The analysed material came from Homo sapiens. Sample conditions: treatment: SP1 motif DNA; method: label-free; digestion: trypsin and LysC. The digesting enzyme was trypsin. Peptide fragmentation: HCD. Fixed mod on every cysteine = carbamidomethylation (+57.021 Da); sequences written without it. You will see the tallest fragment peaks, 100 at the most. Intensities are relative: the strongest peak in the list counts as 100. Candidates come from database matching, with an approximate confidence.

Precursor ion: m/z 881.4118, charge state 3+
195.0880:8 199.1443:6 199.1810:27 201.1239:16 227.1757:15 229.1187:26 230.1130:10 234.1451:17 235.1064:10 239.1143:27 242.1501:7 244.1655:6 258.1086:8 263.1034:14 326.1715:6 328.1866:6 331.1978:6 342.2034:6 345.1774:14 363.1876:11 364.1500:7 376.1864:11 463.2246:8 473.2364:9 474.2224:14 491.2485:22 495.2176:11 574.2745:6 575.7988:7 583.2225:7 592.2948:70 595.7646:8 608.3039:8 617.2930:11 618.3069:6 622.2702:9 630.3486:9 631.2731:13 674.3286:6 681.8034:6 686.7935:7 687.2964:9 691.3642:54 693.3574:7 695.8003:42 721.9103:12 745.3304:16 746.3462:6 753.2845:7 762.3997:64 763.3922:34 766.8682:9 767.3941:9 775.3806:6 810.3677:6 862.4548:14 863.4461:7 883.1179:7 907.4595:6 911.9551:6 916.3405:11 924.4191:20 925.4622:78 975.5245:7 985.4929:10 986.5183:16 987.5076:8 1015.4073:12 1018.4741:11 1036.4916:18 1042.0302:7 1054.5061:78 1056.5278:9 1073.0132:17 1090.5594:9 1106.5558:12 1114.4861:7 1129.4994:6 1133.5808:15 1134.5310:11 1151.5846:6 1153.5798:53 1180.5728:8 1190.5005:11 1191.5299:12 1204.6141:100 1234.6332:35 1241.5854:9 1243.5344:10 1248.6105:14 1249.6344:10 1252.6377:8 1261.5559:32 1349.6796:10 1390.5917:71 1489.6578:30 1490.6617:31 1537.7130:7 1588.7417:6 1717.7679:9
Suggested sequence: FDLVYHNEN[Deamidated]GAEVVEYAVTQESK, near certain, 98%
Modified residues: deamidation on N9; Elemental formula: C117H172N28O42; Calculated mass: 2641.2184 Da; Mass error: -1.8 ppm; Explained intensity: 61%; Bonds covered: 16 of 22; Observed mass: 2641.214 Da
Peak labels:
  925.4622 y8
  1054.5061 y9
  1390.5917 b12
  592.2948 y5
  762.3997 y7
  691.3642 y6
  1153.5798 y10
  695.8003 b12(2+)
  1234.6332 y11-H2O
  1261.5559 b11
  1490.6617 b13 iso1
  1489.6578 b13
  229.1187 DL internal
  491.2485 y4
  1036.4916 y9-H2O
  234.1451 y2
  745.3304 b13(2+)
  201.1239 VT internal
  345.1774 y3-H2O
  474.2224 y4-NH3
  263.1034 b2
  631.2731 b11(2+)
  376.1864 b3
  363.1876 y3
  1018.4741 b8
  1190.5005 b10
  235.1064 a2
  1243.5344 b11-H2O
  230.1130 TQ internal
  473.2364 y4-H2O
  687.2964 b12-NH3(2+)
  1717.7679 b15
  622.2702 b11-H2O(2+)
  258.1086 QE internal
  1252.6377 y11
  595.7646 b10(2+)
  364.1500 EYA internal
  686.7935 b12-H2O(2+)
  328.1866 DLV internal
  775.3806 b6
  199.1443 VV internal
  574.2745 y5-H2O
  674.3286 y6-NH3
  618.3069 y11-NH3(2+)
  907.4595 y8-H2O
  1588.7417 b14